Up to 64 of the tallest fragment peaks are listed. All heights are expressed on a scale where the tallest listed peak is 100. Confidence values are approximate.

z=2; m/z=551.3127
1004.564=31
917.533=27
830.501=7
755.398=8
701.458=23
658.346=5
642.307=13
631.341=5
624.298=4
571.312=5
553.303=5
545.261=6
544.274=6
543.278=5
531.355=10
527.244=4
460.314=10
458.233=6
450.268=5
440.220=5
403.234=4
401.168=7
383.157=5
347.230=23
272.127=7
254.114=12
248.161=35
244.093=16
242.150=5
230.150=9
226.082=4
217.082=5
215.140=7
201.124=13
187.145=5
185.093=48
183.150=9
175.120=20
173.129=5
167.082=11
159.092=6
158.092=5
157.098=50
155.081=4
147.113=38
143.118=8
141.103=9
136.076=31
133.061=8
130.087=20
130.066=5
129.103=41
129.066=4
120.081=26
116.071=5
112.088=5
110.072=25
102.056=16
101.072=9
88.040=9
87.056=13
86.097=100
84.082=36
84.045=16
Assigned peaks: imm. E-H2O (84.045); imm. K-NH3 (84.082); imm. L/I (86.097); imm. E (102.056); y1-H2O (129.103); y1-NH3 (130.087); y1 (147.113); a2 (157.098); b2-H2O (167.082); int VT-CO (173.129); b2 (185.093); int VT (201.124); int SE (217.082); y2-H2O (230.150); int GLA (242.150); y2 (248.161); b3-H2O (254.114); b3 (272.127); y3 (347.230); b4-H2O (383.157); b4 (401.168); y9-H2O 2+ (450.268); y4 (460.314); y5 (531.355); b7-H2O (624.298); b7 (642.307); y7 (701.458); b8 (755.398); y8 (830.501); y9 (917.533); y10 (1004.564)
Leading candidate: PSSEGLAIVTK - 99%
Mods: none
Monoisotopic mass: 1100.6077 Da
Cleavages seen: 9 of 10
Species: Homo sapiens

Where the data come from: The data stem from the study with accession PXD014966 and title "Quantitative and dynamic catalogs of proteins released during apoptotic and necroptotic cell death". The biological material was derived from Homo sapiens. Sample details: time: 7 h; method: label-free. The peptides result from digestion with trypsin. Frag. method: HCD.